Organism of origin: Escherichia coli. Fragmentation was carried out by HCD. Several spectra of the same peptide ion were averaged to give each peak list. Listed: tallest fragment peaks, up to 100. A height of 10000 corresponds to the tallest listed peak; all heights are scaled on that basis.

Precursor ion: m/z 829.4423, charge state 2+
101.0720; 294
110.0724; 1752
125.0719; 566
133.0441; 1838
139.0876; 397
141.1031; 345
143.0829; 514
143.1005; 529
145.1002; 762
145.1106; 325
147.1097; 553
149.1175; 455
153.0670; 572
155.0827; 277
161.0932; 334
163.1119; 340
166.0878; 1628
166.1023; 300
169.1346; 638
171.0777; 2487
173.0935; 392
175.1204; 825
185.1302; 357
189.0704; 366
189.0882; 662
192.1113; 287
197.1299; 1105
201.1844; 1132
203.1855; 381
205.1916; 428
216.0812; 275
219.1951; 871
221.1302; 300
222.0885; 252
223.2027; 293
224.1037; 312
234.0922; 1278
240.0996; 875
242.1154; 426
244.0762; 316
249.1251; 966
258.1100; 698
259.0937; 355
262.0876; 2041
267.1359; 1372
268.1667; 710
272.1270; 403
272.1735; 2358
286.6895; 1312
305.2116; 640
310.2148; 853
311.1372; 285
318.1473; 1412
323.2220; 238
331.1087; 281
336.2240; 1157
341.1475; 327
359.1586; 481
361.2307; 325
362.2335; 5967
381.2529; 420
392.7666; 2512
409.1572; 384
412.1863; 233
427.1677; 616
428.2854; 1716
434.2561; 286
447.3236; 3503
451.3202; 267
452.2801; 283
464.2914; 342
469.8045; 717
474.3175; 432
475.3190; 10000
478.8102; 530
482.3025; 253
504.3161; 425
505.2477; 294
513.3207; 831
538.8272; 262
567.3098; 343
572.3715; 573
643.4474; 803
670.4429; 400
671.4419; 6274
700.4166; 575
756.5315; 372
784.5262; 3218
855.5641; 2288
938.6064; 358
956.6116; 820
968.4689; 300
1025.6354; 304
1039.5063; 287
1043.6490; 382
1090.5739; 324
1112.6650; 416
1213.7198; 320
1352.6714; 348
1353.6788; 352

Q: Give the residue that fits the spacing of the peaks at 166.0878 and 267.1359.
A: The match is threonine (T): gap 101.0481, residue mass 101.0477.

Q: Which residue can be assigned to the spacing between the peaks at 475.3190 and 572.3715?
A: With a residue mass of 97.0528, proline (P) matches the gap of 97.0525.

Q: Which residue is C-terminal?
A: Phenylalanine (F).

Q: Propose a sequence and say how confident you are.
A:
#1 (itraq8)-GIPVIATSSTC(cam)TF [confident, 99%]

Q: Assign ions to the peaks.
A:
133.0441 imm(C(cam))
145.1002 int. AT-CO
155.0827 int. AT-H2O
161.0932 int. TS-CO
166.0878 y1+
169.1346 int. PV-CO
171.0777 int. TS-H2O
173.0935 int. AT
185.1302 int. IA
189.0882 int. TS
197.1299 int. PV
234.0922 int. TC(cam)-CO
244.0762 int. TC(cam)-H2O
249.1251 y2-H2O+
262.0876 int. TC(cam)
267.1359 y2+
305.2116 tag ion
310.2148 int. IPV
362.2335 b1+
381.2529 int. PVIA
409.1572 y3-H2O+
427.1677 y3+
447.3236 a2+
475.3190 b2+
482.3025 int. PVIAT
572.3715 b3+
643.4474 a4+
671.4419 b4+
756.5315 a5+
784.5262 b5+
855.5641 b6+
938.6064 b7-H2O+
956.6116 b7+
1025.6354 b8-H2O+
1043.6490 b8+
1112.6650 b9-H2O+
1213.7198 b10-H2O+

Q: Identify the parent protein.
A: Anaerobic glycerol-3-phosphate dehydrogenase subunit C (glpC, P0A996), residues 234 to 246.

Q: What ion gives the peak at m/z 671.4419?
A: That peak, m/z 671.4419, is b4+: the first 4 residues (GIPV), charge 1+.

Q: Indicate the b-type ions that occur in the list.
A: b1, b2, b3, b4, b5, b6, b7 and b8.